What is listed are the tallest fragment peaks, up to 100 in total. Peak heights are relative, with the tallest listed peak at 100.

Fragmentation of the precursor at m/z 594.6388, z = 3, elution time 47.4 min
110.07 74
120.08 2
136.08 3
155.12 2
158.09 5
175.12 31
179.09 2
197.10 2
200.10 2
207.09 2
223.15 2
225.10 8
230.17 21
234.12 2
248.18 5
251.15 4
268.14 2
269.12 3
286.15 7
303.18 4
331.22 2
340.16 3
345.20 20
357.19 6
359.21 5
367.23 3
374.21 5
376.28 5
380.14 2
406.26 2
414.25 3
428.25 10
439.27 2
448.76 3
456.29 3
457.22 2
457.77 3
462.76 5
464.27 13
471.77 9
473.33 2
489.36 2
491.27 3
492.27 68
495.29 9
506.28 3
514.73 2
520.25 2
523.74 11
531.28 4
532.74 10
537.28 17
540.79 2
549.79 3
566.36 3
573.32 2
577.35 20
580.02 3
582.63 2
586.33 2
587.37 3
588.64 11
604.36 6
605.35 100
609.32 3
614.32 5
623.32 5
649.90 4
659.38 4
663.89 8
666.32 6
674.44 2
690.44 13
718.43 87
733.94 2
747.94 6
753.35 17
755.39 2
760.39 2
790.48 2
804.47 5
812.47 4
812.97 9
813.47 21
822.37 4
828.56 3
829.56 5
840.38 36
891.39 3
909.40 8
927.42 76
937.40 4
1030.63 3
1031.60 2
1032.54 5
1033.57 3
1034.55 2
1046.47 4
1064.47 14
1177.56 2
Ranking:
1. [TMT6plex]-DFILHSSSEYAQR - 0.99
Theoretical neutral mass: 1780.8947 Da
Precursor error: -0.1 ppm
Matched intensity: 79%
Backbone bonds with an ion: 12 of 12
Organism: Mus musculus
Neutral mass: 1780.895 Da
Assigned peaks: imm H at 110.07, imm F at 120.08, imm Y at 136.08, y1-NH3 at 158.09, y1 at 175.12, internal-HS-CO at 197.10, internal-AQ at 200.10, internal-HS-H2O at 207.09, internal-LH-CO at 223.15, internal-HS at 225.10, cleaved tag at 230.17, internal-LH at 251.15, y2-NH3 at 286.15, y2 at 303.18, b1 at 345.20, y3-NH3 at 357.19, y3 at 374.21, internal-SEY at 380.14, b5(2+) at 428.25, b6-H2O(2+) at 462.76, a2 at 464.27, b6(2+) at 471.77, b2 at 492.27, b7-H2O(2+) at 506.28, y4-NH3 at 520.25, y9-H2O(2+) at 523.74, y9(2+) at 532.74, y4 at 537.28, b8-H2O(2+) at 549.79, a3 at 577.35, parent-H2O(3+) at 588.64, b3 at 605.35, b9-H2O(2+) at 614.32, b9(2+) at 623.32, y5 at 666.32, a4 at 690.44, b4 at 718.43, y6 at 753.35, y7-H2O at 822.37, y7 at 840.38, y8-H2O at 909.40, y8 at 927.42, y9-H2O at 1046.47, y9 at 1064.47, y10 at 1177.56

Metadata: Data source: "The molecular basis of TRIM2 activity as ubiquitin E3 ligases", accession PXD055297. The study's record names Homo sapiens and Mus musculus. Recorded for this sample: method: TMT isobaric labelling, high pH reversed-phase fractionation, nanoLC-MS/MS DDA; fraction: fraction 11. The digest was prepared with trypsin. The fragments were produced by HCD.